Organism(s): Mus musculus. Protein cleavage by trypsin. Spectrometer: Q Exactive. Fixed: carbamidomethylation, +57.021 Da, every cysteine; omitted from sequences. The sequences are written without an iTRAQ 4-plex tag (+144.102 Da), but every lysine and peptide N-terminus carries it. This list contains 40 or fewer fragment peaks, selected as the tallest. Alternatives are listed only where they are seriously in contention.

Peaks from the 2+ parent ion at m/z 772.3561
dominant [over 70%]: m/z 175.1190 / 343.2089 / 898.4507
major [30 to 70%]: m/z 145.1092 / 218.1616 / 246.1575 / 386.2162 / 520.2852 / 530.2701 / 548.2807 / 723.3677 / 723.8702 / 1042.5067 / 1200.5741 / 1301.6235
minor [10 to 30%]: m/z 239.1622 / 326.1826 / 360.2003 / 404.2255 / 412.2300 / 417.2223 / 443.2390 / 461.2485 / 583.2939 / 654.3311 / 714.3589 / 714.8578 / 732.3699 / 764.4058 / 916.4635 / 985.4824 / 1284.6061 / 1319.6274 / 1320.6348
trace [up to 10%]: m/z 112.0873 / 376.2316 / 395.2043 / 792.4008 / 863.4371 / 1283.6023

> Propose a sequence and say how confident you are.
TGTGSPFAGNS(ph)PAR
Assignment confidence: 0.99

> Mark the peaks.
343.2089 -> y(3), 175.1190 -> y(1), 898.4507 -> y(9)-H3PO4, 218.1616 -> a(1), 723.8702 -> parent-H3PO4²⁺ iso1, 530.2701 -> b(5)-H2O, 548.2807 -> b(5), 145.1092 -> cleaved tag, 1200.5741 -> b(12)-H3PO4, 723.3677 -> parent-H3PO4²⁺, 246.1575 -> b(1), 520.2852 -> a(5), 386.2162 -> b(3)-H2O, 1042.5067 -> y(11)-H3PO4, 654.3311 -> y(7)-H3PO4, 461.2485 -> b(4), 412.2300 -> y(4)-H3PO4, 326.1826 -> y(3)-NH3, 985.4824 -> y(10)-H3PO4, 404.2255 -> b(3), 443.2390 -> b(4)-H2O, 583.2939 -> y(6)-H3PO4, 764.4058 -> a(7), 792.4008 -> b(7), 863.4371 -> b(8), 112.0873 -> R-NH3 immonium, 376.2316 -> a(3)

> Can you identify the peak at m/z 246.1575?
m/z 246.1575: b(1), the first residue (T), charge 1+.